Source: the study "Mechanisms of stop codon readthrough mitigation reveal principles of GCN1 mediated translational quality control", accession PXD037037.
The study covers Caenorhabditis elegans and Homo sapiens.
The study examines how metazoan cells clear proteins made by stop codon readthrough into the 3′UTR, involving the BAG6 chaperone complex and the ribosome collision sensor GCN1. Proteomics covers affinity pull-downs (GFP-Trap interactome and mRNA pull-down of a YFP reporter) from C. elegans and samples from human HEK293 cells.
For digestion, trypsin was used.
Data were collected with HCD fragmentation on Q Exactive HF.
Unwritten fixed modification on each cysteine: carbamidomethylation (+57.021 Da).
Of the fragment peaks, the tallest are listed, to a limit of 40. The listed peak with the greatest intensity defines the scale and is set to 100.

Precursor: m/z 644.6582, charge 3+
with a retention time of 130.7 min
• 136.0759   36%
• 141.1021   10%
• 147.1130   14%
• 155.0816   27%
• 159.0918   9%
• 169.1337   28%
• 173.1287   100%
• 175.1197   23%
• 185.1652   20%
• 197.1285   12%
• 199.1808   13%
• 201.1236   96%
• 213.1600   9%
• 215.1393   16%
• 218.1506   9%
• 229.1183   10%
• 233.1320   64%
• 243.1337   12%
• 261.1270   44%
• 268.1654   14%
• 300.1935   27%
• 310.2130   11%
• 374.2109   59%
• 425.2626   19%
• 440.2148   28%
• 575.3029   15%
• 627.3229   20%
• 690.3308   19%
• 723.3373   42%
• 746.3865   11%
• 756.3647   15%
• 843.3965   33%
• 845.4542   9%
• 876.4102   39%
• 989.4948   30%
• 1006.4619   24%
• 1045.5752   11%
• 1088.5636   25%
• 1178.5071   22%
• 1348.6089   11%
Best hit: M(ox)ILLPGLGDYSESDLHR (99%)
PTMs: oxidation on M1
Bonds covered: 11 of 16
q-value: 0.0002
Protein: Acyl-CoA dehydrogenase family member 11 (acds-10, O01590)
Species: Caenorhabditis elegans
Fragment matches:
- Y immonium, 136.0759
- y1, 175.1197
- b2-CH4SO, 197.1285
- a2, 233.1320
- b2, 261.1270
- int(LPG), 268.1654
- b3-CH4SO, 310.2130
- b3, 374.2109
- y3, 425.2626
- int(PGLGD), 440.2148
- y5, 627.3229
- y13 2+, 723.3373
- y6, 756.3647
- y7, 843.3965
- y8, 1006.4619
- y10, 1178.5071
- y12, 1348.6089